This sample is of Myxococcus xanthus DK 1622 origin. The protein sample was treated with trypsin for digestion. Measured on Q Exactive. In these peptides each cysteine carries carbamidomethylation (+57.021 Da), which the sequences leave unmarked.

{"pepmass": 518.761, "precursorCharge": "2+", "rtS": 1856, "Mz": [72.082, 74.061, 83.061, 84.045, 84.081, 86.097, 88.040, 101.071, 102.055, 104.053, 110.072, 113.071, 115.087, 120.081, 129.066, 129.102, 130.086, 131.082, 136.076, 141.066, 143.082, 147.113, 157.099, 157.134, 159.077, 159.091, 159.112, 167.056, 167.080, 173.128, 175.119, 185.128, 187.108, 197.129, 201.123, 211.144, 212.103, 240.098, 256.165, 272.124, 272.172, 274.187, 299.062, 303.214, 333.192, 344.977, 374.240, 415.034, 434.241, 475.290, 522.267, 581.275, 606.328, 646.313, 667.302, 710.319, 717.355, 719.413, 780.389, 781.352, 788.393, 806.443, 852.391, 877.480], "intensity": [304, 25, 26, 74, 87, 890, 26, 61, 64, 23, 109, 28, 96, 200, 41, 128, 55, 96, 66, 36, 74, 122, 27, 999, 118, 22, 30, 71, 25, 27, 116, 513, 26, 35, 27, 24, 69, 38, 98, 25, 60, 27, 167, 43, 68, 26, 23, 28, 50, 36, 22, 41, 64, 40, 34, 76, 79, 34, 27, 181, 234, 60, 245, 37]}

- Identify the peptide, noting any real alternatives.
  ALAAEM[Oxidation]TWK
Probability correct: 99%

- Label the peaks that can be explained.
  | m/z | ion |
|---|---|
| 74.061 | imm T |
| 84.045 | imm E-H2O |
| 84.081 | imm K-NH3 |
| 86.097 | imm L/I |
| 102.055 | imm E |
| 104.053 | imm M |
| 115.087 | internal AA-CO |
| 129.102 | y1-H2O |
| 130.086 | y1-NH3 |
| 143.082 | internal AA |
| 147.113 | y1 |
| 157.134 | a2 |
| 159.091 | imm W |
| 185.128 | b2 |
| 256.165 | b3 |
| 272.124 | internal AAE |
| 333.192 | y2 |
| 434.241 | y3 |
| 581.275 | y4 |
| 710.319 | y5 |
| 717.355 | y6-CH4SO |
| 781.352 | y6 |
| 788.393 | y7-CH4SO |
| 852.391 | y7 |

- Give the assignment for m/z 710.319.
  At m/z 710.319 the ion is y5, which denotes the last 5 residues (EMTWK), charge 1+.